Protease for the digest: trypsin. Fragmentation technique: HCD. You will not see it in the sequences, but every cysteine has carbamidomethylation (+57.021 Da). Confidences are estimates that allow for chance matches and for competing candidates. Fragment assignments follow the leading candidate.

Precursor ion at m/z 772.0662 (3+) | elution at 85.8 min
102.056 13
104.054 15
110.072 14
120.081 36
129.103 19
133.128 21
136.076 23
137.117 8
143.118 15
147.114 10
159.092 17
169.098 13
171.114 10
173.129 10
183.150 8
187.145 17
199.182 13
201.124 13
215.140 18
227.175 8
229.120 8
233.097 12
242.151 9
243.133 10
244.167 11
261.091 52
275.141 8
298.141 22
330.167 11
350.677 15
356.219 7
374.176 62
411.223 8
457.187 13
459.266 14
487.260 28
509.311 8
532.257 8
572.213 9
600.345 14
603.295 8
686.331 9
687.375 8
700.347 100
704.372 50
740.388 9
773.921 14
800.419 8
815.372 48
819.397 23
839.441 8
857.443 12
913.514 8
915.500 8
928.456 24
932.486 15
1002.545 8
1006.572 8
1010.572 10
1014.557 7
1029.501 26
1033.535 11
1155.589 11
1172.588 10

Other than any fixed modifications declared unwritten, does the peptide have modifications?
The answer is no.

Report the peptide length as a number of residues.
Its length is 21 residues.

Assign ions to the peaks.
| m/z | ion |
|---|---|
| 147.114 | y1 |
| 244.167 | y2 |
| 532.257 | y4 |
| 603.295 | y5 |
| 700.347 | y6 |
| 350.677 | y6++ |
| 815.372 | y7 |
| 928.456 | y8 |
| 1029.501 | y9 |
| 261.091 | b2 |
| 374.176 | b3 |
| 487.260 | b4 |
| 600.345 | b5 |
| 687.375 | b6 |
| 1172.588 | b11 |
| 129.103 | y1-H2O |
| 857.443 | b8-H2O |
| 233.097 | a2 |
| 459.266 | a4 |
| 169.098 | internal PA |
| 173.129 | internal LS-CO |
| 187.145 | internal LT-CO |
| 199.182 | internal LI-CO |
| 201.124 | internal LS |
| 215.140 | internal LT |
| 227.175 | internal LI |
| 229.120 | internal LD |
| 243.133 | internal EL |
| 298.141 | internal PAE |
| 330.167 | internal TLD |
| 356.219 | internal ELI |
| 411.223 | internal PAEL |
| 457.187 | internal PACQ |
| 102.056 | E immonium |
| 104.054 | M immonium |

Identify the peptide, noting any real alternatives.
MELILSTSPAELTLDPACQPK (0.99)

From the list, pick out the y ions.
y1, y2, y4, y5, y6, y7, y8 and y9.